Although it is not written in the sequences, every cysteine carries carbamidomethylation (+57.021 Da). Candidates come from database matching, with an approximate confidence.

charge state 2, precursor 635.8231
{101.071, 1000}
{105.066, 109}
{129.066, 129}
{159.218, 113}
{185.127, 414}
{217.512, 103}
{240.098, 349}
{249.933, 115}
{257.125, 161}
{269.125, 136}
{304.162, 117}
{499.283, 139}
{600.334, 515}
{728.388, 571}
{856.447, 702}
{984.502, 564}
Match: ASQQQQTNSIR[Label:13C(6)15N(4)]
Est. probability: 99%
Formula: C43[13C]6H85N15[15N]4O20 | Calculated monoisotopic mass: 1269.6301 Da | Precursor mass error: +1.2 ppm | Explained intensity: 80% | Cleavages seen: 6 of 10 | Stretches of unproven order: A1-Q3, N8-I10
Peak assignments:
immonium Q 101.071
y_1 185.127
internal QQ 257.125
b_3-H2O 269.125
y_4 499.283
y_5 600.334
y_6 728.388
y_7 856.447
y_8 984.502

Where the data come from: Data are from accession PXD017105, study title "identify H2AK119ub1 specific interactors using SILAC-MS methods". Species of origin: Homo sapiens. The sample: strain: HEK293T; material: nuclear extract pull-down; extract: mononucleosome pull-down, in-gel digest; bait: H2AK119ub1 mononucleosome and unmodified H2A mononucleosome mixed. The protease here was trypsin. These are HCD spectra acquired on Q Exactive.